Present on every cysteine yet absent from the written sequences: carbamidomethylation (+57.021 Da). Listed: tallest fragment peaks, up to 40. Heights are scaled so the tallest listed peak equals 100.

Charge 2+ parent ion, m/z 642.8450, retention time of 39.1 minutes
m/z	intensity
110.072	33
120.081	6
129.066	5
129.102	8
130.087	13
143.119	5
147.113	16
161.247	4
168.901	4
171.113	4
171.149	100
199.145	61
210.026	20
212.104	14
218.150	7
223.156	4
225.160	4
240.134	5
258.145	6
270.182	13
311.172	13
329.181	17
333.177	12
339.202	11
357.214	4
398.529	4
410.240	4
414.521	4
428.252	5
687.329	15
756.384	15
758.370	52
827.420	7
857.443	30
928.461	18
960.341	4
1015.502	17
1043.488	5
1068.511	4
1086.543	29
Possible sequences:
- VVASAVAN[-17.0265]GSLDAK, 0.70
Peak annotations: a2 171.15 | b2 199.15 | y8 758.37 | y9 857.44 | y12 1086.54 | internal VASA 329.18 | y11 1015.50 | y1 147.11 | y7 687.33 | y1-NH3 130.09 | b3 270.18 | y3 333.18 | b4-H2O 339.20 | y1-H2O 129.10 | y2 218.15 | internal VAS 258.15 | internal VA-CO 143.12 | b5 428.25 | internal VAS-H2O 240.13 | internal VA 171.11 | b5-H2O 410.24 | b4 357.21

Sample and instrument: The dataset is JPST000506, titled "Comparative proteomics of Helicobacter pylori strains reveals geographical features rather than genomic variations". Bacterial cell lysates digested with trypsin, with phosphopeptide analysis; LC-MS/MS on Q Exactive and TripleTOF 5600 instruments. Conditions of this sample: organism: Helicobacter pylori. Digestion protease: trypsin.